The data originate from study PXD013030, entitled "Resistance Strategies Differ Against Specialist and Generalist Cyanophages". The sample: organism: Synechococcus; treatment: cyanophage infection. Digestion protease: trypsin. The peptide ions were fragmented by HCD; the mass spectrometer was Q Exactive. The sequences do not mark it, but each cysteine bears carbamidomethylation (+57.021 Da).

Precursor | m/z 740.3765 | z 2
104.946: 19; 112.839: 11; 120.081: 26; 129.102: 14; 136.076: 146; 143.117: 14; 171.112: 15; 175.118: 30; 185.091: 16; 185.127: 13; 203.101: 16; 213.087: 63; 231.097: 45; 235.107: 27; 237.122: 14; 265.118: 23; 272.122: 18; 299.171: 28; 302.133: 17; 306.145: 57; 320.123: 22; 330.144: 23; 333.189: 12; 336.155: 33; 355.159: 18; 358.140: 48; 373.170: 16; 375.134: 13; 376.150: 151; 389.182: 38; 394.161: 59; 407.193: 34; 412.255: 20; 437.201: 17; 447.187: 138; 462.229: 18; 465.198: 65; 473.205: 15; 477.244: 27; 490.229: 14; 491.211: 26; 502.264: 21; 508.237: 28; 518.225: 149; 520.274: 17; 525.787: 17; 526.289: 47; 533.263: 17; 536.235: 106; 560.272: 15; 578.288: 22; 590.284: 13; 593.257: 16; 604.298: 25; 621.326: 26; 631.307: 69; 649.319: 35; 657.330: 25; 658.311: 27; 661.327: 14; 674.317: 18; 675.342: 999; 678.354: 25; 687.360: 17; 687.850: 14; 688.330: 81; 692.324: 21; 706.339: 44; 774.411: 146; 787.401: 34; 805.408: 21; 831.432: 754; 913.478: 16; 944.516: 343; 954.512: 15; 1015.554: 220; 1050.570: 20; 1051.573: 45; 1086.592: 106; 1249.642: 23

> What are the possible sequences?
1. ETYAALGVPTGSASR (99%)

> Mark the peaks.
- imm. Y, 136.076
- int(LG-CO), 143.117
- int(LG), 171.112
- y(1), 175.118
- int(AL), 185.127
- a(2), 203.101
- b(2)-H2O, 213.087
- b(2), 231.097
- int(YA), 235.107
- int(TY-CO), 237.122
- int(TY), 265.118
- int(YAA), 306.145
- y(3), 333.189
- int(TYA), 336.155
- b(3)-H2O, 376.150
- b(3), 394.161
- int(TYAA), 407.193
- a(4), 437.201
- b(4)-H2O, 447.187
- b(4), 465.198
- y(5), 477.244
- a(5), 508.237
- b(5)-H2O, 518.225
- b(5), 536.235
- y(6), 578.288
- a(6), 621.326
- b(6)-H2O, 631.307
- b(6), 649.319
- y(7)-H2O, 657.330
- y(7)-NH3, 658.311
- y(7), 675.342
- b(7)-H2O, 688.330
- b(7), 706.339
- y(8), 774.411
- b(8)-H2O, 787.401
- b(8), 805.408
- y(9), 831.432
- y(10), 944.516
- y(11), 1015.554
- y(12), 1086.592
- y(13), 1249.642

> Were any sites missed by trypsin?
It has none.